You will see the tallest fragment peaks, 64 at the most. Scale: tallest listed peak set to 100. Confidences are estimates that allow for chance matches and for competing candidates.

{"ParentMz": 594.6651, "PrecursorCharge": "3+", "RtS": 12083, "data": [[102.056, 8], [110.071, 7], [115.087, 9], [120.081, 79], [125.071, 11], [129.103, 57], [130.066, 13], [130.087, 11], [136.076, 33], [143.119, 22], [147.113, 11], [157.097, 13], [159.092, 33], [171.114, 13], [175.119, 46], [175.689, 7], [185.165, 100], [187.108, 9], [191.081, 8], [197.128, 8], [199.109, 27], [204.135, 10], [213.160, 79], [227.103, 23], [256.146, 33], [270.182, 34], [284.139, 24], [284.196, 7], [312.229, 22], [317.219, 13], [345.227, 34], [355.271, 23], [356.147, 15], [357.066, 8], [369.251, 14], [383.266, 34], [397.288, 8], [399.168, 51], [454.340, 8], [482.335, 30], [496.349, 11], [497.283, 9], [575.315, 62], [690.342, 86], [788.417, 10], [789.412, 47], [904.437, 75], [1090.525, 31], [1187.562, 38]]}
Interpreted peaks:
m/z 175.119: y1 +R
m/z 345.227: y3 +GL
m/z 575.315: y5 +TE
m/z 690.342: y6 +D
m/z 789.412: y7 +V
m/z 904.437: y8 +D
m/z 1090.525: y9 +W
m/z 1187.562: y10 +P
m/z 213.160: b2 +LV
m/z 312.229: b3 +V
m/z 482.335: b5 +LG
m/z 185.165: a2
m/z 454.340: a5
m/z 143.119: int. LG-CO
m/z 171.114: int. LG
m/z 256.146: int. PW-CO
m/z 270.182: int. VLG
m/z 284.139: int. PW
m/z 284.196: int. LGI
m/z 369.251: int. VVLG
m/z 383.266: int. VLGI
m/z 399.168: int. PWD
m/z 102.056: immonium E
m/z 159.092: immonium W
Peptide candidates:
- LVVLGIPWDVDTEGLR - 0.99
Calculated monoisotopic mass: 1780.9723 Da; Order not shown by the fragments: L1-V2, L4-G5, T12-E13, G14-L15

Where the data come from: The digesting enzyme was trypsin. The instrument in this experiment was Q Exactive.